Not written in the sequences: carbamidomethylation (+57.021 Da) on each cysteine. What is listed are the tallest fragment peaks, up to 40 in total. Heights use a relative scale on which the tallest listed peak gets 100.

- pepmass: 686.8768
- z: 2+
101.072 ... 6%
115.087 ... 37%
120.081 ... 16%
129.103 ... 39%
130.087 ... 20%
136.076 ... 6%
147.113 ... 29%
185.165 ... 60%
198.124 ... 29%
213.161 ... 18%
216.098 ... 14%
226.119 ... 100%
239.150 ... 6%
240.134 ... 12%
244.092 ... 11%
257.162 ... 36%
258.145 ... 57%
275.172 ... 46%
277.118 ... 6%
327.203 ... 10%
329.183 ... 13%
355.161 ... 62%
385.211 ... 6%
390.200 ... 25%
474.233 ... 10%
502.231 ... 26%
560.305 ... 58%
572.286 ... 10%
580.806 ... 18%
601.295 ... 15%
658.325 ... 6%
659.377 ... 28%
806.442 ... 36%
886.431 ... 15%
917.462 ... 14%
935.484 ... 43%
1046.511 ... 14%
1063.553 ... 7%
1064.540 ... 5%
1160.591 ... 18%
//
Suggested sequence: VLPQEFVGLDQK 0.99
Chemical formula: C63H101N15O19
Theoretical neutral mass: 1371.7398 Da
Precursor error: -0.6 ppm
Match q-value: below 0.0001
Protein: Threonine synthase (NCU03425, Q1K5C3)
Neutral mass: 1371.739 Da
Residues the ladder does not order: V1-L2, G8-L9
Fragment ions:
mz,ion
147.113,y1
275.172,y2
390.200,y3
560.305,y5
659.377,y6
806.442,y7
935.484,y8
1063.553,y9
1160.591,y10
580.806,y10 2+
213.161,b2
129.103,y1-H2O
130.087,y1-NH3
257.162,y2-H2O
258.145,y2-NH3
917.462,y8-H2O
1046.511,y9-NH3
572.286,y10-NH3 2+
185.165,a2
198.124,int PQ-CO
216.098,int DQ-CO
226.119,int PQ
244.092,int DQ
277.118,int EF
355.161,int PQE
385.211,int VGLD
502.231,int PQEF
601.295,int PQEFV
658.325,int PQEFVG
101.072,imm. Q
120.081,imm. F

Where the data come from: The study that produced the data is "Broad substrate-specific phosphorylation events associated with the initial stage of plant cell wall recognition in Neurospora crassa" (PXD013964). Sample from Neurospora crassa. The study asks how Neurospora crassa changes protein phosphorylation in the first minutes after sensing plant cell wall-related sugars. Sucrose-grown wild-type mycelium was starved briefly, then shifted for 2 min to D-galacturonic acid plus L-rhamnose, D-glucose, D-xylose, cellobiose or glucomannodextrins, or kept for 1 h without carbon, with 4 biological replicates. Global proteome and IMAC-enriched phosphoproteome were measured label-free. The sample: strain: FGSC 2489; genotype: wild type; medium: Vogel's salts, pre-grown on 2% sucrose; treatment: cellobiose; dose: 0.5%; time: 2 minute. The digestion used trypsin. Instrument: Q Exactive.